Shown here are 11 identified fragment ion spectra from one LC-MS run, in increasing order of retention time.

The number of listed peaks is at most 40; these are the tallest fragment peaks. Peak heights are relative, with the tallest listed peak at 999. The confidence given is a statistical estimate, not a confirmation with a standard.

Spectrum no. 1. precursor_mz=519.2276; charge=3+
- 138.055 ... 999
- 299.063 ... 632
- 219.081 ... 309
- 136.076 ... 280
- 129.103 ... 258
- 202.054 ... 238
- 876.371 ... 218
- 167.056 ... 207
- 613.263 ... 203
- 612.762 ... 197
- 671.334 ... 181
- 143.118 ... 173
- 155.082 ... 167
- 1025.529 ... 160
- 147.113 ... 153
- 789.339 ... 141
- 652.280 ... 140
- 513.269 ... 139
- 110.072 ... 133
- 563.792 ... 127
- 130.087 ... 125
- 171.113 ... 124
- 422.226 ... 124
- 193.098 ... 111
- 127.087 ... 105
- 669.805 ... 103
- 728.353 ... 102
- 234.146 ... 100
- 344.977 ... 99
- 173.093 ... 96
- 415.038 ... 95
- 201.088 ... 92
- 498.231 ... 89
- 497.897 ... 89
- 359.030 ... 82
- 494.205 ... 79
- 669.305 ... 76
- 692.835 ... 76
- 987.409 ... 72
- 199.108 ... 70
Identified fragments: 110.07 Imm-H, 129.10 y_1-H2O, 130.09 y_1-NH3, 136.08 Imm-Y, 147.11 y_1, 155.08 b_2-CH4SO, 219.08 b_2, 234.15 y_2, 422.23 y_4, 494.21 y_9-NH3 2+, 497.90 prec-CH4SO 3+, 498.23 prec-CH4SO 3+ iso1, 612.76 y_11 2+, 613.26 y_11 2+ iso1, 652.28 y_6, 669.31 y_12 2+, 669.81 y_12 2+ iso1, 789.34 y_7, 876.37 y_8, 987.41 y_9-NH3
Plausible peptides: {"AM(ox)IGYQSHDDTSSK": "99%"}
PTMs: oxidation on M2
Elemental formula: C63H98N18O26S

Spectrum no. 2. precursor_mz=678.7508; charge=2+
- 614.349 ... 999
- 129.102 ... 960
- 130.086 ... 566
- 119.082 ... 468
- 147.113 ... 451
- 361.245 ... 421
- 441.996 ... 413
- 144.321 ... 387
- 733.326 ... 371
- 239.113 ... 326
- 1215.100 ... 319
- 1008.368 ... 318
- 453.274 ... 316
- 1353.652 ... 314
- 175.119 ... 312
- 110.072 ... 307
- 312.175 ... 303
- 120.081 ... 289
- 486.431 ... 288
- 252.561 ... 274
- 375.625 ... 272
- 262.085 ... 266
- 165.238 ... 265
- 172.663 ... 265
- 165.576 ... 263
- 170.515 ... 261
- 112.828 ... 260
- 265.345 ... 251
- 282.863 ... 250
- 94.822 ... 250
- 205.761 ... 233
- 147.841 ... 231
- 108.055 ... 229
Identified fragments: 175.12 y_1, 262.09 b_2, 733.33 y_5, 1008.37 y_7
Plausible peptides: {"TC(cam)SC(cam)DENEWR": "90%"}
PTMs: carbamidomethylation on C2 and carbamidomethylation on C4
Elemental formula: C52H77N17O22S2

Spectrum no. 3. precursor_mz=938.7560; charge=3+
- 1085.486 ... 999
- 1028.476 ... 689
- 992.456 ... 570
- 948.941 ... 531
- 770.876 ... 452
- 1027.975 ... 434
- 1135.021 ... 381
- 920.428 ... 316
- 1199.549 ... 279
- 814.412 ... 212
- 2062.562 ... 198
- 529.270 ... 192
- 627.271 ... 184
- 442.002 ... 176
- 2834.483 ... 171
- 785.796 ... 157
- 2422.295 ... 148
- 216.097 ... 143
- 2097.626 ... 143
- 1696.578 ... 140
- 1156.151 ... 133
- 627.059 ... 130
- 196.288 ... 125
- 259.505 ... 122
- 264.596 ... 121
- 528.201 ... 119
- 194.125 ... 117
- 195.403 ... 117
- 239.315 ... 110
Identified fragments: 216.10 internal SQ, 528.20 b_6-H2O, 529.27 y_4, 627.27 b_7-H2O, 770.88 y_13 2+, 814.41 y_6, 920.43 y_16 2+, 948.94 y_17 2+, 992.46 y_18 2+, 1027.98 y_19 2+, 1028.48 y_19 2+ iso1, 1085.49 y_20 2+, 1135.02 y_21 2+
Plausible peptides: {"GTDGSQVDASGPSDAQQNVADREPQER": "90%"}
PTMs: none
Elemental formula: C110H176N38O49

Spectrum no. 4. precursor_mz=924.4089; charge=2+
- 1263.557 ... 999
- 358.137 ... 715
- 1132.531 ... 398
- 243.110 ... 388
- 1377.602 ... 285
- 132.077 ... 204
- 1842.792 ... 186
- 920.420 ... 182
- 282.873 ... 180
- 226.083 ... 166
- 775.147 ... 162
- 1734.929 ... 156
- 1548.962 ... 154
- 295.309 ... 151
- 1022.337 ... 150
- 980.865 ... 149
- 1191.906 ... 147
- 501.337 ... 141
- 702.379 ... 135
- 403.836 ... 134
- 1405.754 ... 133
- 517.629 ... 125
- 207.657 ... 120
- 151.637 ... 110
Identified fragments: 226.08 b_2-NH3, 243.11 b_2, 358.14 b_3, 1263.56 y_11, 1377.60 y_12
Plausible peptides: {"NQDINPC(cam)IEESDASQK": "90%"}
PTMs: carbamidomethylation on C7
Elemental formula: C73H118N22O32S

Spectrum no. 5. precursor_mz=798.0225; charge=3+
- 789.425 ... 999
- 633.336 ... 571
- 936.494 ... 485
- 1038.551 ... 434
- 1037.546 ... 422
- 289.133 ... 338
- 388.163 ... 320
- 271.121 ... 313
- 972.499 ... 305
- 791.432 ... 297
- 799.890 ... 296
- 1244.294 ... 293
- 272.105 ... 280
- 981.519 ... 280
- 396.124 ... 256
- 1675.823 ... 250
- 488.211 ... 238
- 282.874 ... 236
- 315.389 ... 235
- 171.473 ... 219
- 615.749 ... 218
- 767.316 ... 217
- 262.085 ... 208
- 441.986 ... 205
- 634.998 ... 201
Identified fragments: 262.09 internal TC(cam), 271.12 b_2-H2O, 272.11 b_2-NH3, 289.13 b_2, 388.16 internal C(cam)NI, 488.21 internal PFNE, 633.34 y_5, 789.43 y_7, 936.49 y_8, 1037.55 y_9, 1038.55 y_9 iso1
Plausible peptides: {"C(cam)KPFNEC(cam)GTC(cam)TTFGVC(cam)NIVK": "90%"}
PTMs: carbamidomethylation on C1, carbamidomethylation on C7, carbamidomethylation on C10 and carbamidomethylation on C16
Elemental formula: C100H158N28O32S4

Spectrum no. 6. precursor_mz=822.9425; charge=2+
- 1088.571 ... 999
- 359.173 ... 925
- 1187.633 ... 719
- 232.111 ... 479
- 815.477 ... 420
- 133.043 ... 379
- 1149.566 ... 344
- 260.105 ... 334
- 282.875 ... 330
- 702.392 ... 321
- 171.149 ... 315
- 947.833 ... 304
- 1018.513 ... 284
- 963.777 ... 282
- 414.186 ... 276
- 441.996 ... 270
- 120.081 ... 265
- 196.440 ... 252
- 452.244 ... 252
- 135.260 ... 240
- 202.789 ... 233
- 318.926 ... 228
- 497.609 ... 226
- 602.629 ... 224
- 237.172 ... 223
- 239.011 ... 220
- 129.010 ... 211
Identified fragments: 133.04 Imm-C(cam), 171.15 a_2, 359.17 b_3, 702.39 y_6, 815.48 y_7, 1088.57 y_10, 1187.63 y_11
Plausible peptides: {"VVC(cam)VVGSELNVNLSR": "90%"}
PTMs: carbamidomethylation on C3
Elemental formula: C69H121N21O23S

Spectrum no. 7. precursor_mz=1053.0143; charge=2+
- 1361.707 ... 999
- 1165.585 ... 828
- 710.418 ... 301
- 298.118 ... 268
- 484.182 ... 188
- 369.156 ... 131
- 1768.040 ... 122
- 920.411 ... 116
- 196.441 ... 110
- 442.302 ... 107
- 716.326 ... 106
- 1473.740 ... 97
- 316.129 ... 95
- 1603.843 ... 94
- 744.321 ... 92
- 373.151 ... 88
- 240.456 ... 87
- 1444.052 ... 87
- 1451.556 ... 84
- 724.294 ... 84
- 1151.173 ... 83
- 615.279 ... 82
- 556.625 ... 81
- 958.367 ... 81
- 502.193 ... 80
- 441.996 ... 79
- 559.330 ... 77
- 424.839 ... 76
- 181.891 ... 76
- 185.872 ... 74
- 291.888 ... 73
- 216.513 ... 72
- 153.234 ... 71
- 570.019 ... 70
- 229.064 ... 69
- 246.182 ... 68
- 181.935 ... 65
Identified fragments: 246.18 y_2, 298.12 b_2-H2O, 316.13 b_2, 369.16 b_3-H2O, 373.15 internal WAD, 442.30 y_4, 484.18 b_4-H2O, 502.19 b_4, 615.28 b_5, 710.42 y_7, 716.33 a_6, 744.32 b_6, 1165.59 y_11, 1361.71 y_13, 1603.84 y_15
Plausible peptides: {"EWADLEPVPQDDGPNPVVK": "90%"}
PTMs: none
Elemental formula: C94H141N23O32

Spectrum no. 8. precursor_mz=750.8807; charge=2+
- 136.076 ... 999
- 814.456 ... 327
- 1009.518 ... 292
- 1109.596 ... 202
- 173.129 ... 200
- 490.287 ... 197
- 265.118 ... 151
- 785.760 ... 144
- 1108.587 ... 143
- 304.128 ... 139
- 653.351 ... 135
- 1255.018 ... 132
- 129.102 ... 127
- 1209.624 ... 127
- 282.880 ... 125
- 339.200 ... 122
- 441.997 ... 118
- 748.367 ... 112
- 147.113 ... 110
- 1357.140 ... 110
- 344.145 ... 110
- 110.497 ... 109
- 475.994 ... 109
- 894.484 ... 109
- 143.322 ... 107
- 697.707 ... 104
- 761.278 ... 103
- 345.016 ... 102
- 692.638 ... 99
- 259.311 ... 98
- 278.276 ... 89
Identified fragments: 129.10 y_1-H2O, 136.08 Imm-Y, 147.11 y_1, 265.12 internal YT, 490.29 y_4, 653.35 y_5, 894.48 y_7, 1009.52 y_8, 1108.59 y_9, 1209.62 y_10
Plausible peptides: {"AGYTVDQLYELTK": "99%"}
PTMs: none
Elemental formula: C68H105N15O23

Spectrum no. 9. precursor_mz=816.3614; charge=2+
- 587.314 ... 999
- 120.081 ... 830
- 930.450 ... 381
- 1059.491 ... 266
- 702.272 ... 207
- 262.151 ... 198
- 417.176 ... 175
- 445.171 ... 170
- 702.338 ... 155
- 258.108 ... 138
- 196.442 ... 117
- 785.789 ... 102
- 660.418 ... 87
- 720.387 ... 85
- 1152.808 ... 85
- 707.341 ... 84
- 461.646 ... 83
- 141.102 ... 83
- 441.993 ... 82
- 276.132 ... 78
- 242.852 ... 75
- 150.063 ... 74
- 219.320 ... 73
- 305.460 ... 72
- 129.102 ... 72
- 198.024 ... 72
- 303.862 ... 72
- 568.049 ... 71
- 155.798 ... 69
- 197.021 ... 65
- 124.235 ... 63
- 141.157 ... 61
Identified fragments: 120.08 Imm-F, 258.11 internal QE, 262.15 y_2, 276.13 internal FQ, 417.18 a_4, 445.17 b_4, 587.31 y_5, 702.27 b_6, 702.34 y_6, 930.45 y_8, 1059.49 y_9
Plausible peptides: {"(pyro)-QADFQELDDPVESR": "90%"}
PTMs: cyclisation to pyroglutamate on the N-terminus
Elemental formula: C69H102N18O28

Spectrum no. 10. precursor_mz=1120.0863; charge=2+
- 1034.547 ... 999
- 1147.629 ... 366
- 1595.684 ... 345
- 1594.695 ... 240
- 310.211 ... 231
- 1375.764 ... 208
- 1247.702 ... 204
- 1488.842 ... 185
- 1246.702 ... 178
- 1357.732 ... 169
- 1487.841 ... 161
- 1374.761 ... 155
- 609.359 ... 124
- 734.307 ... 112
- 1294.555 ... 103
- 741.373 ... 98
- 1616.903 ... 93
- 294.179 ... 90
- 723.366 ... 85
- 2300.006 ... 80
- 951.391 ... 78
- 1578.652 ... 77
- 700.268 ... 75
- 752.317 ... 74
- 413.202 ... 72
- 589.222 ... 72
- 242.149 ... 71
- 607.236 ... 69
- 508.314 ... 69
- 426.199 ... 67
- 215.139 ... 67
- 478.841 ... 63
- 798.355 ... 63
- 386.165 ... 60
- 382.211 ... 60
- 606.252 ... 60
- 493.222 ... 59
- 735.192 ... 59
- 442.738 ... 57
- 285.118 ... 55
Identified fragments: 215.14 internal TL, 242.15 internal QI, 294.18 y_2, 310.21 internal VLP, 426.20 internal PAGAE, 508.31 y_4, 606.25 b_6-H2O, 607.24 b_6-NH3, 609.36 y_5, 734.31 b_7-H2O, 752.32 b_7, 1034.55 y_10, 1147.63 y_11, 1246.70 y_12, 1247.70 y_12 iso1, 1357.73 y_13-NH3, 1374.76 y_13, 1375.76 y_13 iso1, 1487.84 y_14, 1488.84 y_14 iso1
Plausible peptides: {"GYSNTTQIQVLPAGAETTLFK": "90%"}
PTMs: none
Elemental formula: C100H159N25O33

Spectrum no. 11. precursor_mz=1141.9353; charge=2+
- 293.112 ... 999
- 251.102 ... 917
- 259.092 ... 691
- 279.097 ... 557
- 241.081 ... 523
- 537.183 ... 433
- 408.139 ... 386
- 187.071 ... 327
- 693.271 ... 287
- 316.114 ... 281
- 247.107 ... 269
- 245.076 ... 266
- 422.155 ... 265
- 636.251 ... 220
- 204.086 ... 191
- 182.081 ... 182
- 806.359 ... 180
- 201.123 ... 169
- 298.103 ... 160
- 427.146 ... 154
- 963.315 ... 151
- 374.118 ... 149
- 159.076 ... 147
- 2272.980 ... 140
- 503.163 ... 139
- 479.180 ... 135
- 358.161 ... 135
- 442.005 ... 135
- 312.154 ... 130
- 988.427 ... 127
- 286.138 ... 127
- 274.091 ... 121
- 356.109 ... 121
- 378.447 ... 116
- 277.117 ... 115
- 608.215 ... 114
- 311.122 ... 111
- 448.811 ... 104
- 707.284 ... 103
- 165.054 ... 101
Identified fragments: 159.08 internal EG-CO, 182.08 y_1, 187.07 internal EG, 241.08 internal EE-H2O, 245.08 internal ED, 251.10 a_2, 259.09 internal EE, 277.12 internal FE, 279.10 b_2, 286.14 internal EVG, 293.11 y_2-H2O, 298.10 internal EEG-H2O, 311.12 y_2, 316.11 internal EEG, 356.11 internal EED-H2O, 358.16 internal EEV, 374.12 internal EED, 408.14 b_3, 422.16 y_3-H2O, 479.18 y_4-H2O, 503.16 internal EEDE, 537.18 b_4, 608.22 y_5-H2O, 636.25 b_5, 693.27 b_6, 806.36 b_7
Plausible peptides: {"DYEEVGIDSFEEDEEGEEY": "90%"}
PTMs: none
Elemental formula: C97H131N19O45

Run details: The material is from Sparus aurata. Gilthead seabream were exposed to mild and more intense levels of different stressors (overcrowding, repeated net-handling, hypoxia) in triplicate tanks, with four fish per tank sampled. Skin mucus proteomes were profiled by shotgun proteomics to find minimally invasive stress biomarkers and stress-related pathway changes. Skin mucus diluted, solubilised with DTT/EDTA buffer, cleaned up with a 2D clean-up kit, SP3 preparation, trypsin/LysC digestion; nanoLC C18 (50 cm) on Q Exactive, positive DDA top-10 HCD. Sample details: material: skin mucus; treatment: hypoxia. Digestion of the proteins employed trypsin. Mass spectrometer: Q Exactive.